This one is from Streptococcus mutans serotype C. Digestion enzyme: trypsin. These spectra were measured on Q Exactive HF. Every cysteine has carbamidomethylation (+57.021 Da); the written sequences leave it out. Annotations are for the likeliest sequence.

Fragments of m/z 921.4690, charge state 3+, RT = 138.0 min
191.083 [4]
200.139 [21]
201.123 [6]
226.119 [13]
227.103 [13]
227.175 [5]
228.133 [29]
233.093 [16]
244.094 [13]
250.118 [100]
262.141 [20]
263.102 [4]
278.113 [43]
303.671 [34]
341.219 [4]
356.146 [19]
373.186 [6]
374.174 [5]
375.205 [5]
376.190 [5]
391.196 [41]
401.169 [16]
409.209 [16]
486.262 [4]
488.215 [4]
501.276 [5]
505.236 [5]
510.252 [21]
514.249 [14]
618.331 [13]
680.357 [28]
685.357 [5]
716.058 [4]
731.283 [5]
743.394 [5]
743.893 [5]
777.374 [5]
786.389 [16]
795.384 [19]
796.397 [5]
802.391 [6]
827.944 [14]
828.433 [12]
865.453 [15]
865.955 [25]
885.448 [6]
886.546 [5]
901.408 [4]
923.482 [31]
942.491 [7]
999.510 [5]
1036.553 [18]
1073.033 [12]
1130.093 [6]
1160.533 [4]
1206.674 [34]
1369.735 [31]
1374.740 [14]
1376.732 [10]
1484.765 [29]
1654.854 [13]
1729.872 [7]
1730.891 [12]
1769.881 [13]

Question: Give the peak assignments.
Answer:
ion	m/z
y(2)	262.141
y(3)	409.209
y(4)	510.252
y(6)	680.357
y(7)	795.384
y(8)	923.482
y(9)	1036.553
y(11)	1206.674
y(12)	1369.735
y(13)	1484.765
y(15)	1654.854
y(15)++	827.944
y(16)	1769.881
y(16)++	885.448
y(18)++	999.510
y(19)++	1073.033
b(2)	278.113
b(3)	391.196
b(4)	505.236
b(5)	618.331
y(7)-H2O	777.374
b(3)-H2O	373.186
b(3)-NH3	374.174
b(4)-NH3	488.215
a(2)	250.118
int(LN-CO)	200.139
int(LI)	227.175
int(LN)	228.133
int(FD)	263.102
int(LNL)	341.219
int(DIDG)	401.169

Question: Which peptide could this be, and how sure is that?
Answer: NYLNLFDIDGLDYGLIKDGITFDK
Chance of being right: 99%
Alternative assignments: none

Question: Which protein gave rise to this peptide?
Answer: Alpha-1,4 glucan phosphorylase (glgP, A0AAX1K2T9), residues 193 to 216.